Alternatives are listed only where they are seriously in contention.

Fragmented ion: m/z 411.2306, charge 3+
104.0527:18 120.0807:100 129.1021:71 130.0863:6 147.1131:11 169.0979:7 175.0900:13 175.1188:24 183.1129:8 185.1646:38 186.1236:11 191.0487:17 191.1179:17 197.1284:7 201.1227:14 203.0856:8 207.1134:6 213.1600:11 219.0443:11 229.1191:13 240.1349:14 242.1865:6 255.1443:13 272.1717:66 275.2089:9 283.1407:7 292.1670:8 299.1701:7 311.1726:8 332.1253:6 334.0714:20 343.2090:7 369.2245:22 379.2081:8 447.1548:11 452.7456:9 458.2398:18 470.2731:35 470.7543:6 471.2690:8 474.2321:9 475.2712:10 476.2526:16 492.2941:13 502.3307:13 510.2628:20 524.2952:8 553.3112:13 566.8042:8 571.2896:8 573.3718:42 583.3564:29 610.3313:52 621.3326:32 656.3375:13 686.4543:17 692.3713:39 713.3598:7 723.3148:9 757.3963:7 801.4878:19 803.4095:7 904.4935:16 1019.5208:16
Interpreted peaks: 147.1131 y(1) +K | 275.2089 y(2) +K | 502.3307 y(4) +NL | 573.3718 y(5) +A | 686.4543 y(6) +I | 801.4878 y(7) +D | 904.4935 y(8) +C | 452.7456 y(8)++ | 1019.5208 y(9) +D | 510.2628 y(9)++ | 566.8042 y(10)++ +L | 213.1600 b(2) +VL | 129.1021 y(1)-H2O | 130.0863 y(1)-NH3 | 185.1646 a(2) | 299.1701 IAN internal | 334.0714 DCD internal | 447.1548 LDCD internal
Sequences that fit:
* VLDCDIANLKK - very high, 99%
Elemental formula: C53H94N14O17S
Monoisotopic mass: 1230.6642 Da
Mass error: +4.7 ppm
Matched intensity: 31%
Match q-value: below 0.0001
Protein's organism: Akkermansia muciniphila
Neutral mass: 1230.670 Da
Residues the ladder does not order: N8-L9
Looks chimeric with: MAELGFR, 2+, precursor 412.21. Ions: 175.1188 y(1) | 203.0856 b(2) | 332.1253 b(3) | 379.2081 y(3) | 492.2941 y(4) | 621.3326 y(5) | 692.3713 y(6)

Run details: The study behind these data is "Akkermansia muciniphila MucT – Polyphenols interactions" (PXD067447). Origin (species): Akkermansia muciniphila ATCC BAA-835. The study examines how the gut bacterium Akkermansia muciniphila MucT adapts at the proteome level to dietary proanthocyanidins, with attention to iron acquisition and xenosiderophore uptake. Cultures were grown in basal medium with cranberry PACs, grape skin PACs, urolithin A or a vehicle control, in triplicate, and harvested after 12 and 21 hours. Sample details: strain: MucT (ATCC BAA-835); material: cells; medium: basal medium; treatment: vehicle control; time: 12 h. Protein cleavage by trypsin. Run on Orbitrap Exploris 480, fragmented with HCD.